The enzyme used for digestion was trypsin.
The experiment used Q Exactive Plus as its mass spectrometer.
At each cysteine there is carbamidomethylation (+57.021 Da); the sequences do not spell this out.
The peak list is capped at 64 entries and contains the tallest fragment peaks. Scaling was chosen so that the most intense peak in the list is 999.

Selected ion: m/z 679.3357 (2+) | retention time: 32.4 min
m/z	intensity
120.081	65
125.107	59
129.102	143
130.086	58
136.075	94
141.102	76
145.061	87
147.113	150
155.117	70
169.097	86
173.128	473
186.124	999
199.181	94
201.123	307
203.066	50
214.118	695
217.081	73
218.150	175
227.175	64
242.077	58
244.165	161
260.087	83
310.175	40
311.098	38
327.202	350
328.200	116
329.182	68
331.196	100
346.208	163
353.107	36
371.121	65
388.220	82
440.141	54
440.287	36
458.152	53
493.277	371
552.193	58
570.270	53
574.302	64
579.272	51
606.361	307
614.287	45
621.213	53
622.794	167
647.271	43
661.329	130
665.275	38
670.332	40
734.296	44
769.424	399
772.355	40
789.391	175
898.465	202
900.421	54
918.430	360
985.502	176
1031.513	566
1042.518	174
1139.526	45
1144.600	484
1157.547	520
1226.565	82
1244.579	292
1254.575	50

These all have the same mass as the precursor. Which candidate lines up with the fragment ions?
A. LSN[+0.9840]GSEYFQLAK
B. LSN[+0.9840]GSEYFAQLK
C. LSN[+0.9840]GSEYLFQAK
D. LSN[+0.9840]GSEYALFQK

Choice C, LSN[+0.9840]GSEYLFQAK. Matched ions (b and y): 12 for A, 11 for B, 14 for C and 11 for D.

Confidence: very high
Labelled peaks:
* 120.081 = immonium F
* 129.102 = y1-H2O
* 130.086 = y1-NH3
* 136.075 = immonium Y
* 145.061 = int GS
* 147.113 = y1
* 173.128 = a2
* 201.123 = b2
* 203.066 = int SN[+0.9840]
* 217.081 = int SE
* 218.150 = y2
* 242.077 = int SN[+0.9840]G-H2O
* 260.087 = int SN[+0.9840]G
* 328.200 = y3-H2O
* 329.182 = y3-NH3
* 346.208 = y3
* 493.277 = y4
* 570.270 = y10-H2O++
* 579.272 = y10++
* 606.361 = y5
* 622.794 = y11++
* 670.332 = p-H2O++
* 734.296 = b7-H2O
* 769.424 = y6
* 898.465 = y7
* 985.502 = y8
* 1042.518 = y9
* 1139.526 = y10-H2O
* 1157.547 = y10
* 1226.565 = y11-H2O
* 1244.579 = y11